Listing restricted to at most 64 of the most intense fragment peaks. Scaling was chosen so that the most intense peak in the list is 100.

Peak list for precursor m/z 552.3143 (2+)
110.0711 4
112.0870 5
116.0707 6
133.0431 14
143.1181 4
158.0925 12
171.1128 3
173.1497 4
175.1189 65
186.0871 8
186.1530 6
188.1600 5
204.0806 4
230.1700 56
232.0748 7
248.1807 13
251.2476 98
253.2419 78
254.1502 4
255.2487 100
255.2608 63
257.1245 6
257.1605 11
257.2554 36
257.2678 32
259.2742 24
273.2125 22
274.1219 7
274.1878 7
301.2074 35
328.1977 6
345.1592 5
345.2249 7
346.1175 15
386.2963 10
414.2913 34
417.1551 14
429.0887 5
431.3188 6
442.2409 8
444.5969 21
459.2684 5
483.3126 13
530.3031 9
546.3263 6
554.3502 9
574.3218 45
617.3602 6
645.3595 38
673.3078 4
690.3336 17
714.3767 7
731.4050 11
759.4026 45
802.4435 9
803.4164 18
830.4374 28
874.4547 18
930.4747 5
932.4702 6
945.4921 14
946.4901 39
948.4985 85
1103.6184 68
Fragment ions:
m/z 112.0870: imm R-17
m/z 133.0431: imm C(cam)
m/z 158.0925: y1-17
m/z 175.1189: y1
m/z 230.1700: whole tag
m/z 257.1245: ANA internal
m/z 257.1605: y2-17
m/z 273.2125: a1
m/z 274.1878: y2
m/z 301.2074: b1
m/z 328.1977: y3-17
m/z 345.1592: IC(+57.02)A internal
m/z 345.2249: y3
m/z 346.1175: C(+57.02)AN internal
m/z 386.2963: a2
m/z 414.2913: b2
m/z 417.1551: C(+57.02)ANA internal
m/z 442.2409: y4-17
m/z 459.2684: y4
m/z 530.3031: y5
m/z 546.3263: a3
m/z 574.3218: b3
m/z 617.3602: a4
m/z 645.3595: b4
m/z 673.3078: y6-17
m/z 690.3336: y6
m/z 731.4050: a5
m/z 759.4026: b5
m/z 802.4435: a6
m/z 803.4164: y7
m/z 830.4374: b6
m/z 1103.6184: prec
Best candidate: (+229.16)-AIC(+57.02)ANAVR, 0.99
Modified residues: a TMT 6/10/11-plex tag on the N-terminus and carbamidomethylation on C3
Elemental formula: C43[13C]4H83N14[15N]O13S
Precursor mass error: +1.9 ppm
Matched intensity: 46%
Backbone bonds with an ion: 7 of 7
Taxon: Cyprinodon variegatus
Measured neutral mass: 1102.614 Da
Order not shown by the fragments: none

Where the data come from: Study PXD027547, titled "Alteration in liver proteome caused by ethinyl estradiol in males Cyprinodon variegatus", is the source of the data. Species sampled: Cyprinodon variegatus. Conditions of this sample: run type: fraction series; material: liver; sex: male; TMT mix: 5 ethinyl estradiol 100 ng/L pools and 5 solvent control (DMSO) pools; time: 7 days exposure. The sample was digested using trypsin. MS instrument: LTQ Orbitrap Elite.